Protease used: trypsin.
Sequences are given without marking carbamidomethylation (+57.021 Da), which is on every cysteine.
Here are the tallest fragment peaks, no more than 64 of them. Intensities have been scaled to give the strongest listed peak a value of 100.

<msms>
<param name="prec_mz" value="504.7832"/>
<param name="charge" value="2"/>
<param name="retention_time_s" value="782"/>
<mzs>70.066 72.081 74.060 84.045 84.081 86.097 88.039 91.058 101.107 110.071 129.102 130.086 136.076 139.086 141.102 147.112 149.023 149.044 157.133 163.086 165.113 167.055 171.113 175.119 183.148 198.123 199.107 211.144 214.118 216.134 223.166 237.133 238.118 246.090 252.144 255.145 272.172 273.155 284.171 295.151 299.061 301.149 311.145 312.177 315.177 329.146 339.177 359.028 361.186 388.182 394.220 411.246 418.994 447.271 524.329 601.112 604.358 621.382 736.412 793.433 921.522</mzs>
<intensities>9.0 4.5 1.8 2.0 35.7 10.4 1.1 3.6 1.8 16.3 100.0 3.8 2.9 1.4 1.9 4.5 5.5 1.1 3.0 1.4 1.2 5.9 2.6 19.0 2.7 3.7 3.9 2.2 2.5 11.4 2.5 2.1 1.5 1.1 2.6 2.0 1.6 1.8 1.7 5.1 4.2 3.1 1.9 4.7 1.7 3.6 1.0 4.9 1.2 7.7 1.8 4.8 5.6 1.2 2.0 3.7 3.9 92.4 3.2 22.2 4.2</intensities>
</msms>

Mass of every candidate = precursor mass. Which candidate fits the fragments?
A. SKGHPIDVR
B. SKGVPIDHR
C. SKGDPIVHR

(C)

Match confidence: 0.99
Peak identities: 175.12 [y(1) +R], 312.18 [y(2) +H], 411.25 [y(3) +V], 524.33 [y(4) +I], 621.38 [y(5) +P], 736.41 [y(6) +D], 793.43 [y(7) +G], 921.52 [y(8) +K], 216.13 [b(2) +SK], 273.16 [b(3) +G], 388.18 [b(4) +D], 295.15 [y(2)-NH3], 394.22 [y(3)-NH3], 604.36 [y(5)-NH3], 198.12 [b(2)-H2O], 199.11 [b(2)-NH3], 255.15 [b(3)-H2O], 183.15 [PI-CO internal], 211.14 [PI internal], 237.13 [VH internal], 301.15 [KGD internal], 447.27 [PIVH internal], 70.07 [immonium P], 72.08 [immonium V], 84.08 [immonium K-NH3], 86.10 [immonium L/I], 88.04 [immonium D], 101.11 [immonium K], 110.07 [immonium H]